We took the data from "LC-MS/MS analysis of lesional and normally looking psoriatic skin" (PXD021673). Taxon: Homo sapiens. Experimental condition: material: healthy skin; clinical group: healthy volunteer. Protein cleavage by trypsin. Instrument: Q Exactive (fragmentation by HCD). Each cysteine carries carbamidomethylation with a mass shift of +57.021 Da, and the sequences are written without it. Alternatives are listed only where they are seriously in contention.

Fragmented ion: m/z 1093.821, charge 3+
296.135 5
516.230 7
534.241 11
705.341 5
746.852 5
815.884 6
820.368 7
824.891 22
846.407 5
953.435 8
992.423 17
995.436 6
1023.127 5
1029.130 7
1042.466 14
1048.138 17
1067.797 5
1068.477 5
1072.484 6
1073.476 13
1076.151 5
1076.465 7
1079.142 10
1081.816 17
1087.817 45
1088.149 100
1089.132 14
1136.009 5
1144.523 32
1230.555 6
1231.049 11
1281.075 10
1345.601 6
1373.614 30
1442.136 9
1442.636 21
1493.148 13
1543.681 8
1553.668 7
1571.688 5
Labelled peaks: 705.341: y14++ | 953.435: y19++ | 1144.523: y23++ | 1230.555: y25++ | 1281.075: y26++ | 1373.614: y28++ | 1442.136: y29++ | 1029.130: y31+++ | 1571.688: y32++ | 1048.138: y32+++ | 296.135: b3+ | 534.241: b5+ | 820.368: b8+ | 992.423: b10+ | 1136.009: y23-NH3++ | 516.230: b5-H2O+ | 1087.817: precursor-H2O+++ | 1088.149: precursor-NH3+++ | 1231.049: y25++ 13C | 1442.636: y29++ 13C
Peptide call: HGTTHGQTGDTSGHSQSGHGQSTQSGSSTTGRR (0.90)
Modified residues: none | Formula: C125H199N51O54 | Calculated monoisotopic mass: 3278.4393 Da | Backbone bonds with an ion: 10 of 32 | Protein's organism: Homo sapiens | Observed mass: 3278.441 Da | Order not fixed by the main ion series: G6-Q7, G9-D10, T11-H14, S15-H19, G20-R33